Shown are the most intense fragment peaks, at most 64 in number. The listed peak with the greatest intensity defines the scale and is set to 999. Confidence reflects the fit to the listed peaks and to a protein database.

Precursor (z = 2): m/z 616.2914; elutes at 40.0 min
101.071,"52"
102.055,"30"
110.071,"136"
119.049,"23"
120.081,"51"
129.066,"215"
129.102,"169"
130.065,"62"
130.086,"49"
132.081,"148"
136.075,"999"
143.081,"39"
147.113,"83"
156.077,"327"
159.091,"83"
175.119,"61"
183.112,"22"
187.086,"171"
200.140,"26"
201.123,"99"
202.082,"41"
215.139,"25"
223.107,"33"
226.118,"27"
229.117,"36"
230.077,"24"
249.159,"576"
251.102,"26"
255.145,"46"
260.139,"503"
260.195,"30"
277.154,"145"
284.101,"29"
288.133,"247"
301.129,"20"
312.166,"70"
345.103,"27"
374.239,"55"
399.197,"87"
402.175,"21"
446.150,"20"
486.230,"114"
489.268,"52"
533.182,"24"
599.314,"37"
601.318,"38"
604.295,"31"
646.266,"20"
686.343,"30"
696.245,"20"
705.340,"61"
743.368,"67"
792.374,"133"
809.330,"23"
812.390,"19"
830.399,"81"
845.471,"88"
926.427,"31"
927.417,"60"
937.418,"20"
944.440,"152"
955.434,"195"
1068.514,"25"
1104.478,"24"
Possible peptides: {"YLYSTDDNIK": "90%"}
Chemical formula: C55H82N12O20
Precursor mass error: -7.0 ppm
Cleavages seen: 9 of 9
From protein: 26S proteasome non-ATPase regulatory subunit 2 (Rpn1, Q9VW54)
Species: Drosophila melanogaster
Precursor neutral mass: 1230.568 Da
Stretches of unproven order: none
Labelled peaks: immonium Y = 136.075, a2 = 249.159, y8 = 955.434, y1-H2O = 129.102, b2 = 277.154, y7 = 792.374, y1 = 147.113, y6 = 705.340, y3 = 374.239, y4 = 489.268, y1-NH3 = 130.086, y5 = 604.295, y2 = 260.195, int. DDN = 345.103, y9 = 1068.514, y8-H2O = 937.418, int. TDDN = 446.150

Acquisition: Organism of origin: Drosophila melanogaster. Proteins were digested with trypsin. These are HCD spectra acquired on Q Exactive.